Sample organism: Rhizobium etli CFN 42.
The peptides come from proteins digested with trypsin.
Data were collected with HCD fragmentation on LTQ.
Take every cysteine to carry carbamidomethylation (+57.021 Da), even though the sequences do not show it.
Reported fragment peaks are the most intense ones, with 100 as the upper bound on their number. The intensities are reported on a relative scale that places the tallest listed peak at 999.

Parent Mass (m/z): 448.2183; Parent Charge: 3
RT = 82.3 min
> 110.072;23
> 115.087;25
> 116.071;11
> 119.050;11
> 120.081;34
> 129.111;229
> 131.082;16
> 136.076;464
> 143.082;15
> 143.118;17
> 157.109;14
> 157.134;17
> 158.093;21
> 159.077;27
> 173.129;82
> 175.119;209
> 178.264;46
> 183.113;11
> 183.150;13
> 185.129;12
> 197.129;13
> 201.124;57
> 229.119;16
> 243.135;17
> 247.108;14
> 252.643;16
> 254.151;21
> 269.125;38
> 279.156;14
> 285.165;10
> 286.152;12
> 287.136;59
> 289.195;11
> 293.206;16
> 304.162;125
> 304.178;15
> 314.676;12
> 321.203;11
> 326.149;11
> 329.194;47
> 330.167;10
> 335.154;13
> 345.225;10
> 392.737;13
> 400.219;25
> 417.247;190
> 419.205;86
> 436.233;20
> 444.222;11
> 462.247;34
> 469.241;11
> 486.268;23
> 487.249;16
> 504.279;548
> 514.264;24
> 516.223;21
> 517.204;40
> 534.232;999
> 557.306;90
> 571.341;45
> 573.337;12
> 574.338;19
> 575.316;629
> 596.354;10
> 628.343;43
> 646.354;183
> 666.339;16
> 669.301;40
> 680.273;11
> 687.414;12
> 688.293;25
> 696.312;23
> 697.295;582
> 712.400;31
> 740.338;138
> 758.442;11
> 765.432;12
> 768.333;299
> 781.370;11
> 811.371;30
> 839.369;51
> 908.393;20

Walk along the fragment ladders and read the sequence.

The neutral mass calculated from the precursor m/z 448.2183 and charge 3+ is 1341.633 Da.

y-ion ladder, read starting at the C-terminus, from H2O plus a proton (19.018):
y1 175.119: +156.101 = R
y2 304.162: +129.043 = E
y3 417.247: +113.085 = L/I
y4 504.279: +87.032 = S
y5 575.316: +71.037 = A
y6 646.354: +71.038 = A
Intact peptide (MH+) less the final y ion: 696.29 = an unassigned stretch

b series from the N-terminal end, starting value H+ (1.007):
b2 304.178: +303.171 = a gap that may be F + R (this step gives no order)
b3 419.205: +115.027 = D
b4 534.232: +115.027 = D
b5 697.295: +163.063 = Y
b6 768.333: +71.038 = A
b7 839.369: +71.036 = A

Together the steps give [303.171 Da]DDYAASLER, with each open stretch written as its mass. L is written for L/I.

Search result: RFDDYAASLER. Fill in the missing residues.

RF weighs 303.170, for the gap of 303.171.
Peptide mass: 1341.631 Da (calculated).

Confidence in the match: confident, 99%
Fragment annotation:
y1: 175.12
y2: 304.16
y3: 417.25
y4: 504.28
y4++: 252.64
y5: 575.32
y6: 646.35
b2: 304.18
b3: 419.21
b4: 534.23
b5: 697.30
b6: 768.33
b7: 839.37
y1-H2O: 157.11
y1-NH3: 158.09
y2-H2O: 286.15
y2-NH3: 287.14
y3-NH3: 400.22
y4-H2O: 486.27
y4-NH3: 487.25
y5-H2O: 557.31
y5-H2O++: 279.16
y6-H2O: 628.34
y6-H2O++: 314.68
b4-H2O: 516.22
b4-NH3: 517.20
b5-NH3: 680.27
b8-H2O: 908.39
a5: 669.30
a6: 740.34
a7: 811.37
internal-AA-CO: 115.09
internal-AS-CO: 131.08
internal-AA: 143.08
internal-AS: 159.08
internal-SL-CO: 173.13
internal-SL-H2O: 183.11
internal-SL: 201.12
internal-LE: 243.14
internal-SLE: 330.17
F immonium: 120.08
Y immonium: 136.08